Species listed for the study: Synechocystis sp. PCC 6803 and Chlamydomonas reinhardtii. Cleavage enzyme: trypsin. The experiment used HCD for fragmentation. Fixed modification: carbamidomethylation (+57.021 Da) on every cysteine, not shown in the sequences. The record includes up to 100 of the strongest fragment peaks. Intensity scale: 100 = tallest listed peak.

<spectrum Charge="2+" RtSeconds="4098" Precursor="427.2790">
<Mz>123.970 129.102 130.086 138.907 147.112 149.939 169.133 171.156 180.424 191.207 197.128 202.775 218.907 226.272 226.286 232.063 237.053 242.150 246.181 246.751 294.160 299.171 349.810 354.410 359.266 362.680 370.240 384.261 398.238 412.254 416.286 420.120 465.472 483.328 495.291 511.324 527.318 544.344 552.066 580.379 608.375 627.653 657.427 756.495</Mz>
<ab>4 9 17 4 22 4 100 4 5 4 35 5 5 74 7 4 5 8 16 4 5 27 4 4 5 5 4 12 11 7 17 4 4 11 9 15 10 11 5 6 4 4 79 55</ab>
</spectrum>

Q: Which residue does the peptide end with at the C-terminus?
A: Lysine, K.

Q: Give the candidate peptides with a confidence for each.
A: PVLQGLVK, probability 0.99

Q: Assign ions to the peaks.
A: 129.102 y1-H2O, 130.086 y1-NH3, 147.112 y1, 169.133 a2, 197.128 b2, 242.150 int(LQ), 246.181 y2, 299.171 int(LQG), 359.266 y3, 370.240 y7-NH3(2+), 398.238 int(VLQG), 412.254 int(LQGL), 416.286 y4, 495.291 b5, 527.318 y5-NH3, 544.344 y5, 580.379 a6, 608.375 b6, 657.427 y6, 756.495 y7

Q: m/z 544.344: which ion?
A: m/z 544.344 is assigned as y5, that is, the last 5 residues (QGLVK), charge 1+.

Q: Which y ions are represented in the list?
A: y1, y2, y3, y4, y5, y6 and y7.

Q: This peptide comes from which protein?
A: Carbonic anhydrase (beta-CA2, Q39590, Chlamydomonas reinhardtii), residues 238 to 245; it is shared, with other genes numbering 3.